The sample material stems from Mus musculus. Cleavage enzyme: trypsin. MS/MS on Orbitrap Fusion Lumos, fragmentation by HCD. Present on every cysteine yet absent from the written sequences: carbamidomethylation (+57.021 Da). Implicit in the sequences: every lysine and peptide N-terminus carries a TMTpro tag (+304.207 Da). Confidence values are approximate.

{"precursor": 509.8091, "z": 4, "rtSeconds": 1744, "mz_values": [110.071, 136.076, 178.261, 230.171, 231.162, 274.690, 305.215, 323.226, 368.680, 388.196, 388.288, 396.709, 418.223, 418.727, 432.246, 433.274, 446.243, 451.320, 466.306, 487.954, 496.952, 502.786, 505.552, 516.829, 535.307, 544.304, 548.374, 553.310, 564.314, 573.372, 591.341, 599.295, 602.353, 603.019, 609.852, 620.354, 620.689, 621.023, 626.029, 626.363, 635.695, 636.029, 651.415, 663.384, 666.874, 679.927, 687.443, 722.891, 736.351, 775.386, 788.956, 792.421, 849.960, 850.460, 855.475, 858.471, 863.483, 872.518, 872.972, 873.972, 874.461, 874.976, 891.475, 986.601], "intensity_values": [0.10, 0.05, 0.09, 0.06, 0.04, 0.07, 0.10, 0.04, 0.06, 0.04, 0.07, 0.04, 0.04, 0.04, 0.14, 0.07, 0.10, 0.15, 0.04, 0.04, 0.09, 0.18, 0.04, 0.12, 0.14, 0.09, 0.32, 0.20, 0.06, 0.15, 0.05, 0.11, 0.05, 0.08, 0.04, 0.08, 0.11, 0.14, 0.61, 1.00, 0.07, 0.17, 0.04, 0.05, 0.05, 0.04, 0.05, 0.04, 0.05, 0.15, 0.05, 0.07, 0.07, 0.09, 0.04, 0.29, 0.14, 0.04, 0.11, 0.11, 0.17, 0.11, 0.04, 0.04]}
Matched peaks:
mz,ion
231.162,b_1++
274.690,y_2++
305.215,intact tag
388.196,b_5-NH3++
396.709,b_5++
446.243,b_6++
451.320,y_1+
466.306,y_5++
496.952,b_11+++
502.786,b_7++
505.552,parent-NH3++++
516.829,y_6++
544.304,b_8-H2O++
548.374,y_2+
553.310,b_8++
573.372,y_7++
609.852,b_9++
651.415,y_9++
666.874,b_10++
679.927,y_10++
687.443,y_3-NH3+
775.386,b_5-NH3+
863.483,a_6+
874.461,b_6-NH3+
891.475,b_6+
Putative peptide: RGCGGVITLNRPK
Probability correct: 0.99
Molecular formula: C75[13C]14H156N24[15N]4O23S
Calculated mass: 2035.1970 Da
Precursor mass error: +5.1 ppm
Matched intensity: 35%
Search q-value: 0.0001
Protein match: 3-hydroxyisobutyryl-CoA hydrolase, mitochondrial (Hibch, Q8QZS1)
Position in protein: 42-54
Species: Mus musculus
Observed mass: 2035.207 Da